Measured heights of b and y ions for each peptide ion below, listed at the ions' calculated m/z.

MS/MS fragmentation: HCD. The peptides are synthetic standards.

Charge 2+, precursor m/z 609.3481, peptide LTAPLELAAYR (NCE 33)
ion 175.12: 0.39 "y1"
ion 215.14: 0.33 "b2"
ion 338.18: 0.11 "y2"
ion 409.22: 0.10 "y3"
ion 466.76: 1.00 "y8^2"
ion 480.26: 0.30 "y4"
ion 502.28: 0.33 "y9^2"
ion 593.34: 0.31 "y5"
ion 722.38: 0.54 "y6"
ion 835.47: 0.38 "y7"
ion 932.52: 0.85 "y8"
ion 1003.56: 0.31 "y9"
ion 1104.60: 0.14 "y10"

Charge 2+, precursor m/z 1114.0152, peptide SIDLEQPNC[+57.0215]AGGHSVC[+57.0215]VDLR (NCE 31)
ion 175.12: 0.19 "y1"
ion 201.12: 0.25 "b2"
ion 288.20: 0.92 "y2"
ion 316.15: 0.72 "b3"
ion 403.23: 0.13 "y3"
ion 429.23: 0.20 "b4"
ion 502.30: 0.05 "y4"
ion 558.28: 0.17 "b5"
ion 662.33: 0.26 "y5"
ion 686.34: 0.05 "b6"
ion 722.82: 0.04 "y13^2"
ion 761.40: 0.10 "y6"
ion 771.35: 0.50 "y14^2"
ion 835.38: 0.05 "y15^2"
ion 848.43: 0.27 "y7"
ion 897.43: 0.03 "b8"
ion 956.44: 0.05 "y17^2"
ion 985.49: 0.17 "y8"
ion 1042.51: 0.16 "y9"
ion 1099.53: 0.33 "y10"
ion 1170.57: 0.19 "y11"
ion 1330.60: 0.10 "y12"
ion 1379.60: 0.04 "b13"
ion 1444.64: 0.06 "y13"
ion 1541.69: 1.00 "y14"
ion 1669.75: 0.07 "y15"
ion 1798.80: 0.06 "y16"

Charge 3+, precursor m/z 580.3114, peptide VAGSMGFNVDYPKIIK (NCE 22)
ion 147.11: 0.01 "y1"
ion 171.11: 0.21 "b2"
ion 228.13: 0.03 "b3"
ion 315.17: 0.01 "b4"
ion 446.21: 0.01 "b5"
ion 545.32: 0.01 "y9^2"
ion 598.43: 0.01 "y5"
ion 618.85: 0.01 "y10^2"
ion 647.36: 0.16 "y11^2"
ion 712.88: 0.12 "y12^2"
ion 756.40: 0.06 "y13^2"
ion 761.49: 0.03 "y6"
ion 784.91: 1.00 "y14^2"
ion 820.43: 0.38 "y15^2"
ion 876.52: 0.03 "y7"